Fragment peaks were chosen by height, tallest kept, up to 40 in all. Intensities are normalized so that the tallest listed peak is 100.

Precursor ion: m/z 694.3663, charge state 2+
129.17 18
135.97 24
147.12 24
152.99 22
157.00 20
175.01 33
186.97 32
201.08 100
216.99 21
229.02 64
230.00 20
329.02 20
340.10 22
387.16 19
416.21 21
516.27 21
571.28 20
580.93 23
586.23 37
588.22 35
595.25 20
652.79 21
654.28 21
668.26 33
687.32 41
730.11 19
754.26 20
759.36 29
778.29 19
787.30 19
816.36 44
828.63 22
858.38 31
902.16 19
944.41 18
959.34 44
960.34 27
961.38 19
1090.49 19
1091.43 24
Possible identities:
1) ISPMTVEDVLQR, probability 99%
Modified residues: none | Formula: C59H102N16O20S | Calculated mass: 1386.7177 Da | Error: +0.2 ppm | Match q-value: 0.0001 | Protein's organism: Trichodesmium erythraeum
Ions assigned:
y1-H2O	157.00
y1	175.01
b2	201.08
y3	416.21
y6	759.36
y7	858.38
a9	944.41
y8	959.34
y8 isotope	960.34
y9	1090.49

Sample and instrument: Organism(s): Trichodesmium erythraeum IMS101. Sample conditions: strain: IMS101. Protein digestion was performed with trypsin. Acquisition instrument: Orbitrap Fusion. MS2 resolution: low (0.5 m/z tolerance).